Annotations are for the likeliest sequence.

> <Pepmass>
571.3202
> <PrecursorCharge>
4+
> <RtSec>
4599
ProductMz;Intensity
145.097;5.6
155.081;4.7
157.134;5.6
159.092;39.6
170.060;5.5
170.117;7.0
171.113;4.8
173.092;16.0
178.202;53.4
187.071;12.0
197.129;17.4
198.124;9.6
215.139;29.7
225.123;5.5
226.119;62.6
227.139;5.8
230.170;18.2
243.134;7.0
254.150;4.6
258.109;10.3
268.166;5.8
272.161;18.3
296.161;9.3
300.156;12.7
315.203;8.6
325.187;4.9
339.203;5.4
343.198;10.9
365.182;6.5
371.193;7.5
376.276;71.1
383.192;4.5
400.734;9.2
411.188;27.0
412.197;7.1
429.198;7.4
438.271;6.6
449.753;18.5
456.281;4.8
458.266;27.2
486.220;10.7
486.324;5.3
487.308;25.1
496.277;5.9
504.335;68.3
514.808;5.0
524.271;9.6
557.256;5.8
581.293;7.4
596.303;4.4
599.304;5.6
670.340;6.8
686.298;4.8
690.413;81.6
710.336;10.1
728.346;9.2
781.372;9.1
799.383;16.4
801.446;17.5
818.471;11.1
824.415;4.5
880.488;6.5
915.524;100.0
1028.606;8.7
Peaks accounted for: {"y1 +K[+229.1629]": 376.276, "y2 +Q": 504.335, "y3 +W": 690.413, "y4 +Q": 818.471, "y5 +P": 915.524, "y5²⁺": 458.266, "y6 +I": 1028.606, "y6²⁺": 514.808, "b2 +EI": 243.134, "b4 +AD": 429.198, "b6 +LG": 599.304, "b7 +E": 728.346, "b8 +A": 799.383, "y2-H2O": 486.324, "y2-NH3": 487.308, "y4-NH3": 801.446, "y5-NH3²⁺": 449.753, "b2-H2O": 225.123, "b3-H2O": 296.161, "b4-H2O": 411.188, "b5-H2O": 524.271, "b6-H2O": 581.293, "b7-H2O": 710.336, "b8-H2O": 781.372, "a2": 215.139, "int AT-CO": 145.097, "int AT-H2O": 155.081, "int LG": 171.113, "int AT": 173.092, "int AD": 187.071, "int PQ-CO": 198.124, "int PQ": 226.119, "int TAV-H2O": 254.150, "int GEA": 258.109, "int TAV": 272.161, "int IAD": 300.156, "int IPQ": 339.203, "int ATAV": 343.198, "int LGEA": 371.193, "int PQW": 412.197, "int VIPQ": 438.271, "imm. W": 159.092, "cleaved tag": 230.170}
Proposed peptides:
1. EIADLGEALATAVIPQWQK[+229.1629] (prob. 0.99)
Chemical formula: C101[13C]4H169N24[15N]O31 | Cleavages seen: 11 of 18 | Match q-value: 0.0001 | Taxon: Mus musculus | Order not shown by the fragments: E1-I2, A3-D4, L5-G6, L9-V13

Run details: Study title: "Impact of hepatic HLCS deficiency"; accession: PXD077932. In terms of species, the sample is from Mus musculus. Sample details: run type: fraction series; material: liver; genotype: Hlcs floxed; time: 24 h fasted; tmt mix: eGFP-injected control and iCre-injected Hlcs liver knockout; fraction: 7. Protease for the digest: trypsin. The instrument was Orbitrap Fusion Lumos, and the fragmentation method was HCD.